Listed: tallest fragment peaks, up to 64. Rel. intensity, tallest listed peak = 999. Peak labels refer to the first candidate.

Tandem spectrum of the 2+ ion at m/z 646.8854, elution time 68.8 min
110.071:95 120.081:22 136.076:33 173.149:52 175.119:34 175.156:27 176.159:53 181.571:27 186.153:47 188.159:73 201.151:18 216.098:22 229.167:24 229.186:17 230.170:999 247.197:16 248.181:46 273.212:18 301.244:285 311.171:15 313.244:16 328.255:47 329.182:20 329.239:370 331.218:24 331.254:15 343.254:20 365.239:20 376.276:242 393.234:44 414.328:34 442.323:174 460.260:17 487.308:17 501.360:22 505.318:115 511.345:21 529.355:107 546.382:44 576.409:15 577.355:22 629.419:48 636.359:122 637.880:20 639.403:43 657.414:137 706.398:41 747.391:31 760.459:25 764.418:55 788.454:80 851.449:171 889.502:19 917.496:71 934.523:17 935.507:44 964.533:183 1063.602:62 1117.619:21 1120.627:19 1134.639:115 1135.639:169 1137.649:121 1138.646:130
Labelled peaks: y1 at 376.276; y2 at 505.318; y3 at 636.359; y4 at 764.418; y5 at 851.449; y6 at 964.533; b1 at 329.239; b2 at 442.323; b3 at 529.355; b4 at 657.414; b5 at 788.454; b6 at 917.496; y2-H2O at 487.308; y4-NH3 at 747.391; b3-H2O at 511.345; b4-H2O at 639.403; a1 at 301.244; a2 at 414.328; a3 at 501.360; a4 at 629.419; a5 at 760.459; a6 at 889.502; prec-H2O 2+ at 637.880; int(SQ) at 216.098; int(LSQ-H2O) at 311.171; int(LSQ) at 329.182; cleaved tag at 230.170
ID: (+229.16)-VLSQMEK(+229.16)
Certainty: 99%
Alternatives: none close
Molecular formula: C51[13C]8H103N11[15N]2O16S; Theoretical neutral mass: 1291.7576 Da; Matched intensity: 68%; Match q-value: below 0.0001; Precursor neutral mass: 1291.756 Da

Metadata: Source species: Mus musculus. Sample conditions: strain: C57BL/6J background; material: hippocampus; time: postnatal day 20; extract: total proteome (phospho-enrichment flow-through), high-pH reversed-phase fraction; tmt mix: 5 control and 5 Ndr1/2 double knockout hippocampi; fraction: high-pH fraction 4. Proteins were proteolysed with trypsin. MS/MS on Orbitrap Eclipse, fragmentation by HCD.